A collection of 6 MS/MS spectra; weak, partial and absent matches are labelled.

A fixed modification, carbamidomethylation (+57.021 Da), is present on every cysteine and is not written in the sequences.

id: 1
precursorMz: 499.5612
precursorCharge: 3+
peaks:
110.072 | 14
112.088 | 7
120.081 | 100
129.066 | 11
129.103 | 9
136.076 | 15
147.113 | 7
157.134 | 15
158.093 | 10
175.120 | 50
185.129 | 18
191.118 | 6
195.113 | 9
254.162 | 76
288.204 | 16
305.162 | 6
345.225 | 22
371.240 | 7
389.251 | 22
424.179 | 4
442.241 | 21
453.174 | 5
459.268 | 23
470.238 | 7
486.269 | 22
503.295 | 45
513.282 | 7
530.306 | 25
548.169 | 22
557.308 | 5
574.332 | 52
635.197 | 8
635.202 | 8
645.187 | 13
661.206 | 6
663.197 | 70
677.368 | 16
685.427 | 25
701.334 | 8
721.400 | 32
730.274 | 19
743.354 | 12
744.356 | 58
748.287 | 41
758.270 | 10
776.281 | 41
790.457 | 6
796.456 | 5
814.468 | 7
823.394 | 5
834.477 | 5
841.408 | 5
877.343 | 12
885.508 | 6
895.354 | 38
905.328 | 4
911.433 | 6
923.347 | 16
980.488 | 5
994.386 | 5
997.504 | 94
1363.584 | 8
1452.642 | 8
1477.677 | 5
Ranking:
1. AGEEHDIFANTLR, carrying an aluminium ion in place of three protons (+23.958 Da) at an undetermined site (highly likely)
Interpreted peaks: 110.07 is immonium H, 112.09 is immonium R-NH3, 120.08 is immonium F, 129.07 is b2, 158.09 is y1-NH3, 175.12 is y1, 288.20 is y2, 371.24 is y3-H2O, 389.25 is y3, 453.17 is b8-H2O++, 486.27 is y4-NH3, 503.30 is y4, 548.17 is b5, 557.31 is y5-NH3, 574.33 is y5, 635.20 is a6, 645.19 is b6-H2O, 663.20 is b6, 721.40 is y6, 748.29 is a7, 758.27 is b7-H2O, 776.28 is b7, 895.35 is a8, 923.35 is b8, 994.39 is b9

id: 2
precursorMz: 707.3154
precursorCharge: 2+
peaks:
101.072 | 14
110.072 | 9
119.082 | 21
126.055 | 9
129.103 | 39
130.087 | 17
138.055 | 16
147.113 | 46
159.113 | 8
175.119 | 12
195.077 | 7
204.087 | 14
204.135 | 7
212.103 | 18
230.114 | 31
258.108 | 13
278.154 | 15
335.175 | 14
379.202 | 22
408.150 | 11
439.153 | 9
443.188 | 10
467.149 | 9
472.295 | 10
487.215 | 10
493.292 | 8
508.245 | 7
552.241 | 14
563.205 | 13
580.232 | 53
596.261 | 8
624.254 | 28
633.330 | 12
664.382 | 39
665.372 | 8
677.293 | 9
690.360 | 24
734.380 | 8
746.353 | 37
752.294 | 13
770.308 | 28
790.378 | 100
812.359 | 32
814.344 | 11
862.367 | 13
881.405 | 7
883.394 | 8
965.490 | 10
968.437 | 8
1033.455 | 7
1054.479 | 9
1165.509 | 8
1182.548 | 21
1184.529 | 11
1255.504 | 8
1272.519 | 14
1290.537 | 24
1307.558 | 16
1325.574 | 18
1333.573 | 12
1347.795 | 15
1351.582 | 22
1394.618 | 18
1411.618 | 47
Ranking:
1. TQQEIPNAETMK and an aluminium ion in place of three protons (+23.958 Da), position not fixed by the fragments (highly likely)
Interpreted peaks: 101.07 is immonium Q, 129.10 is y1-H2O, 130.09 is y1-NH3, 147.11 is y1, 212.10 is b2-H2O, 230.11 is b2, 278.15 is y2, 379.20 is y3, 508.25 is y4, 596.26 is a5, 624.25 is b5, 790.38 is y7, 1184.53 is y10

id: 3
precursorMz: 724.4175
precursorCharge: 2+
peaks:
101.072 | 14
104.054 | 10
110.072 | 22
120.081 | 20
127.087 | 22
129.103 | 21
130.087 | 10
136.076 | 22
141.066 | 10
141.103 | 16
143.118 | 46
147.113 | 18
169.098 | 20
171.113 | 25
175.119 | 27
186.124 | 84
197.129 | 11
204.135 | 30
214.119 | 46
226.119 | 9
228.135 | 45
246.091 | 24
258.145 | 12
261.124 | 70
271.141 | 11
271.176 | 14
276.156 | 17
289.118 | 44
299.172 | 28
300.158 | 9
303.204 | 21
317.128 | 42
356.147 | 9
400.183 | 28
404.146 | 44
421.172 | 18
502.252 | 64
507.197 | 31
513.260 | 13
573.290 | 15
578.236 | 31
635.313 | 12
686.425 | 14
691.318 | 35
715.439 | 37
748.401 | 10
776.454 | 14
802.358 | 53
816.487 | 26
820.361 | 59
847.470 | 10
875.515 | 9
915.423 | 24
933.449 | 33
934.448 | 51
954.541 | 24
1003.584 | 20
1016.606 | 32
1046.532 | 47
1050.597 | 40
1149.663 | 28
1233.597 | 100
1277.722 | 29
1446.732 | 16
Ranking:
1. AVGAVN[Ammonia-loss]GPIAQAIVGK (more likely than not)
Interpreted peaks: 101.07 is immonium Q, 129.10 is y1-H2O, 130.09 is y1-NH3, 143.12 is a2, 147.11 is y1, 171.11 is b2, 186.12 is y2-H2O, 204.14 is y2, 228.14 is b3, 271.18 is a4, 299.17 is b4, 303.20 is y3, 686.43 is y7, 1050.60 is y11, 1149.66 is y12, 1277.72 is y14

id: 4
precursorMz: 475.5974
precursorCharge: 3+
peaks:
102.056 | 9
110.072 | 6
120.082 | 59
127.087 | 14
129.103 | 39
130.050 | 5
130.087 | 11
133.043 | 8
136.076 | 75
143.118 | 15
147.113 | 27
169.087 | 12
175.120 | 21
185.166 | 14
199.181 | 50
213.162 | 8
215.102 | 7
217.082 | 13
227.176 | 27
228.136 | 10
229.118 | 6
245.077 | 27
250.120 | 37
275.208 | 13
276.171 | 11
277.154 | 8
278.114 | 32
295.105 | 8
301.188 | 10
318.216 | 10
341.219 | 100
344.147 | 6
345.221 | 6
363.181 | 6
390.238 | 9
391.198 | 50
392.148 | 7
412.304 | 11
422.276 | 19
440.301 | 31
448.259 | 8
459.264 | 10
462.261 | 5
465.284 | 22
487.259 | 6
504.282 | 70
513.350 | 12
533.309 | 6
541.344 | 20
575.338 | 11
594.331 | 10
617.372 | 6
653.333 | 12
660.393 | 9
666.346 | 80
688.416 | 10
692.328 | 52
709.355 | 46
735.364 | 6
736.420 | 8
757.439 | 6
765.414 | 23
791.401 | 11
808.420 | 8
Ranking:
1. LINYLVDEFK[Carbamyl]K (highly likely)
Theoretical neutral mass: 1423.7711 Da
Residues whose order the peaks leave open: none
Interpreted peaks: 102.06 is immonium E, 120.08 is immonium F, 129.10 is y1-H2O, 130.09 is y1-NH3, 136.08 is immonium Y, 147.11 is y1, 185.17 is int LV-CO, 199.18 is a2, 213.16 is int LV, 215.10 is int VD, 217.08 is int DE-CO, 227.18 is b2, 228.14 is int IN, 245.08 is int DE, 250.12 is int NY-CO, 277.15 is int YL, 278.11 is int NY, 301.19 is y2-NH3, 318.22 is y2, 341.22 is b3, 344.15 is int VDE, 391.20 is int INY, 392.15 is int DEF, 448.26 is y3-NH3, 465.28 is y3, 487.26 is b4-NH3, 504.28 is b4, 594.33 is y4, 617.37 is b5, 692.33 is y5-NH3, 709.36 is y5, 791.40 is y6-NH3, 808.42 is y6

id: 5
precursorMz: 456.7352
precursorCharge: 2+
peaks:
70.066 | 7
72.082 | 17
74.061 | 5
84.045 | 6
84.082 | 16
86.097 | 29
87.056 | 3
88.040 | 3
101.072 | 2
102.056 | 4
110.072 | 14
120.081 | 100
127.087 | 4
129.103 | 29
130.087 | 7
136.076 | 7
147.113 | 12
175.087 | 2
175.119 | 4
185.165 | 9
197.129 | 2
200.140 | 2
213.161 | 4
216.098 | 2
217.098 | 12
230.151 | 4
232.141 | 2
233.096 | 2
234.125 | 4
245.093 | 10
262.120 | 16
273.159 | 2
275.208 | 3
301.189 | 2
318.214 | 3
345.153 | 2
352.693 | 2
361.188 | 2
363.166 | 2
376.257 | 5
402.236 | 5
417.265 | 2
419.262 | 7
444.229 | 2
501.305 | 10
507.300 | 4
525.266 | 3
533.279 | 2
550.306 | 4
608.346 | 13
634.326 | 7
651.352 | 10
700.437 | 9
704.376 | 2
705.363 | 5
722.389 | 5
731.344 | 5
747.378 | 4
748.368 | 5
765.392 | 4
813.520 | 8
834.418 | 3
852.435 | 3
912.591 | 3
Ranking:
1. FNTMTK[Carbamyl]K (highly likely)
Theoretical neutral mass: 911.4535 Da
Residues whose order the peaks leave open: none
Interpreted peaks: 74.06 is immonium T, 84.08 is immonium K-NH3, 87.06 is immonium N, 120.08 is immonium F, 129.10 is y1-H2O, 130.09 is y1-NH3, 147.11 is y1, 216.10 is int NT, 233.10 is int TM, 234.13 is a2, 245.09 is b2-NH3, 262.12 is b2, 273.16 is int TK[Carbamyl], 301.19 is y2-NH3, 318.21 is y2, 345.15 is b3-H2O, 363.17 is b3, 402.24 is y3-NH3, 419.26 is y3, 533.28 is y4-NH3, 550.31 is y4, 634.33 is y5-NH3, 651.35 is y5, 747.38 is y6-H2O, 748.37 is y6-NH3, 765.39 is y6

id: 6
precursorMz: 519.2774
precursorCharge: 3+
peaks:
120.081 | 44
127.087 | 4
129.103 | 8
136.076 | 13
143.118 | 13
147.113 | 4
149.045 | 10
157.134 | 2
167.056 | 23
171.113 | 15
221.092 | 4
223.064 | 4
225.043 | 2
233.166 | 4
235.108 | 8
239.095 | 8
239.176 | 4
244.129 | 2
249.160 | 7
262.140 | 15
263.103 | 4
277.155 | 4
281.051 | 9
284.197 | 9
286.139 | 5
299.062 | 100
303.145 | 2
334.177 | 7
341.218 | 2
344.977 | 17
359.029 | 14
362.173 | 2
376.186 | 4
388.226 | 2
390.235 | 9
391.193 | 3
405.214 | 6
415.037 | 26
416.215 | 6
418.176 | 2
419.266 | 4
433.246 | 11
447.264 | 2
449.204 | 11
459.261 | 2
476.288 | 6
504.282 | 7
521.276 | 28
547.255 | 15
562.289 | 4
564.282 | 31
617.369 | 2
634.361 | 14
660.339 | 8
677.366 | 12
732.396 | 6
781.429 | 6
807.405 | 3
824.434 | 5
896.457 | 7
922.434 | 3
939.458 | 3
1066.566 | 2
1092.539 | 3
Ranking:
1. VALYGIDFLMK[Carbamyl]DK (highly likely)
Theoretical neutral mass: 1554.8116 Da
Residues whose order the peaks leave open: V1-A2
Interpreted peaks: 120.08 is immonium F, 129.10 is y1-H2O, 136.08 is immonium Y, 143.12 is a2, 147.11 is y1, 171.11 is b2, 244.13 is y2-H2O, 262.14 is y2, 284.20 is b3, 286.14 is int GID, 334.18 is int LYG, 376.19 is int IDF, 405.21 is int ALYG, 416.22 is y3-NH3, 418.18 is int MK[Carbamyl]D, 419.27 is a4, 433.25 is y3, 447.26 is b4, 449.20 is int YGID, 476.29 is a5, 504.28 is b5, 547.26 is y4-NH3, 564.28 is y4, 617.37 is b6, 660.34 is y5-NH3, 677.37 is y5, 732.40 is b7, 807.41 is y6-NH3, 824.43 is y6, 922.43 is y7-NH3, 939.46 is y7, 1092.54 is y9-NH3

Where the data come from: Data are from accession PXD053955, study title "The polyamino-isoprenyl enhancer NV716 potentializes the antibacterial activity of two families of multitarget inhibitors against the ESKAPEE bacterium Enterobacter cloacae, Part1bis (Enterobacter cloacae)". Species: Enterobacter cloacae. Digested with trypsin. The data come from Q Exactive Plus. Processing: isotope clusters collapsed and converted to charge 1; other peaks left as measured.